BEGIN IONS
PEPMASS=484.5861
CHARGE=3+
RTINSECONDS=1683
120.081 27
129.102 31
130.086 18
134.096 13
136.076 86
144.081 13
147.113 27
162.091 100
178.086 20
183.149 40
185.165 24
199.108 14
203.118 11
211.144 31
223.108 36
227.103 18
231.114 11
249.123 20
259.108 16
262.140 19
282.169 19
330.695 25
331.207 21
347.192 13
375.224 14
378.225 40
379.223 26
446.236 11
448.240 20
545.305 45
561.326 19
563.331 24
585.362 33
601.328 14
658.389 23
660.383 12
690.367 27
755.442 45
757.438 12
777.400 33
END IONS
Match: YSPEFKDPLIDK 90%
Intensity explained: 29%
Cleavages seen: 5 of 11
Taxon: Homo sapiens
Measured neutral mass: 1450.736 Da
Order not shown by the fragments: Y1-S2, P3-D7, P8-L9
Fragment annotation: 136.08: imm. Y, 223.11: a2, 585.36: y5, 129.10: y1-H2O, 120.08: imm. F, 147.11: y1, 262.14: y2, 130.09: y1-NH3, 375.22: y3, 601.33: y10 2+

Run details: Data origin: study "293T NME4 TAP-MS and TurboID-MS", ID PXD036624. The sample under study is from Homo sapiens. The sample: strain: HEK293T; material: cells; treatment: bait: NME4. The protease used was trypsin. Instrument: Q Exactive HF (fragmentation by HCD).